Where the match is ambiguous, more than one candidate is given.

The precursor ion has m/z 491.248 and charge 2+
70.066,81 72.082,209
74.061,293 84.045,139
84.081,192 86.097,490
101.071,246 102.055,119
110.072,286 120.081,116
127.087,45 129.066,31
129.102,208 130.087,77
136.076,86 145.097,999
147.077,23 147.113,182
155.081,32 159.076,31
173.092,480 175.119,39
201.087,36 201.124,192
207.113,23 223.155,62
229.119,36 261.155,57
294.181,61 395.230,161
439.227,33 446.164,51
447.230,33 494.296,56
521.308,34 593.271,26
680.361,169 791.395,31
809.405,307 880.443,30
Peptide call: TAEGEVTFK (confidence 99%)
Mods: none | Chemical formula: C43H68N10O16 | Intensity explained: 71% | Termini: one end was not made by the enzyme | Stretches of unproven order: G4-E5
Assignments:
70.066,81(?) 72.082,209(immonium V)
74.061,293(a1) 84.045,139(immonium E-H2O)
84.081,192(immonium K-NH3) 86.097,490(?)
101.071,246(?) 102.055,119(immonium E)
110.072,286(?) 120.081,116(immonium F)
127.087,45(?) 129.066,31(?)
129.102,208(y1-H2O) 130.087,77(y1-NH3)
136.076,86(?) 145.097,999(a2)
147.077,23(?) 147.113,182(y1)
155.081,32(b2-H2O) 159.076,31(?)
173.092,480(b2) 175.119,39(?)
201.087,36(int(AE)) 201.124,192(int(VT))
207.113,23(?) 223.155,62(?)
229.119,36(int(EV)) 261.155,57(?)
294.181,61(y2) 395.230,161(y3)
439.227,33(?) 446.164,51(?)
447.230,33(?) 494.296,56(y4)
521.308,34(?) 593.271,26(?)
680.361,169(y6) 791.395,31(y7-H2O)
809.405,307(y7) 880.443,30(y8)

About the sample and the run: The biological source of the sample is Mus musculus. Digested with trypsin. Instrument: timsTOF. The software merged each recognised isotope cluster into one peak at charge 1.